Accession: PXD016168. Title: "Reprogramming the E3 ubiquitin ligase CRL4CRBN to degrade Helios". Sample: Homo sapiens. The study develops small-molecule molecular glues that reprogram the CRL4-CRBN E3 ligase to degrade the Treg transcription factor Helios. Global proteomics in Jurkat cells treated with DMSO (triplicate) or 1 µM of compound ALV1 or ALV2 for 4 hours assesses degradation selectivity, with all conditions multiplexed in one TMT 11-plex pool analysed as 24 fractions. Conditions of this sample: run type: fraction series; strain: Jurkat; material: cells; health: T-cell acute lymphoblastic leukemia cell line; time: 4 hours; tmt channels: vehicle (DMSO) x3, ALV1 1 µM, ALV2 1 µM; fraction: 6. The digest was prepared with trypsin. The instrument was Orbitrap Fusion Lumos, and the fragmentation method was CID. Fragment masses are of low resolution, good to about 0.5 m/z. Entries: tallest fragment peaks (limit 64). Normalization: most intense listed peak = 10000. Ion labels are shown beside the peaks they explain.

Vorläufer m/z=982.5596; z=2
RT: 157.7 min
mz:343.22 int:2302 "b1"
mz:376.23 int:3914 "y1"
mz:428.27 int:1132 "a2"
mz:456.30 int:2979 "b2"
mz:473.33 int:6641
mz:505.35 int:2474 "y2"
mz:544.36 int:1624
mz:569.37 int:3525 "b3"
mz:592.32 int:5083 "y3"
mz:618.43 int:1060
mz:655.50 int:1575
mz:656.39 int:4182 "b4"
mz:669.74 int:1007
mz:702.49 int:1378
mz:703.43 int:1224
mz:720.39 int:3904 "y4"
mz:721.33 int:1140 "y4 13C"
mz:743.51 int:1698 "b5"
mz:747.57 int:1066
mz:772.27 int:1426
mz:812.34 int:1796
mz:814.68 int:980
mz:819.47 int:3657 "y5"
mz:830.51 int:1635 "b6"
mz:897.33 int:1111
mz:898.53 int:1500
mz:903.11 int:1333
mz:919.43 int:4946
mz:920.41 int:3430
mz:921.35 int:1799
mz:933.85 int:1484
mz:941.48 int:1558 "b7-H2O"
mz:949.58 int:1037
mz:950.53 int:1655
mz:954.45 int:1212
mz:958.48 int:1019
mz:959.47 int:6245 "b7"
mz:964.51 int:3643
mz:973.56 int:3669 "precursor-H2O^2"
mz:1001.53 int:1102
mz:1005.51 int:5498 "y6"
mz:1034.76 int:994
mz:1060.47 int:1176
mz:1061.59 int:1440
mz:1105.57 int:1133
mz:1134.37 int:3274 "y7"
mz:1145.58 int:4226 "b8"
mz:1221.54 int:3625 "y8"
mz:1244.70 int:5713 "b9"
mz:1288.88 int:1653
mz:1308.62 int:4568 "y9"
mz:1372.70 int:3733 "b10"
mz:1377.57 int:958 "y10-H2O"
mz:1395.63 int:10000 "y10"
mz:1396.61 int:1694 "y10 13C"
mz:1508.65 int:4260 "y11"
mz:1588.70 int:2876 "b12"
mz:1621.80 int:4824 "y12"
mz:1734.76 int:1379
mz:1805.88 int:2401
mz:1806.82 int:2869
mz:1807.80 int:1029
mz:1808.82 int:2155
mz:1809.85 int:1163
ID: (+229.16)-LLLSSSEWVQSEK(+229.16) (prob. 99%)
Modifications: a TMT 6/10/11-plex tag on the N-terminus and a TMT 6/10/11-plex tag on K13
Monoisotopic mass: 1963.1032 Da
Mass error: +0.7 ppm
Share of listed intensity explained: 63%
Cleavages seen: 12 of 12
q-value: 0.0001
Taxon: Homo sapiens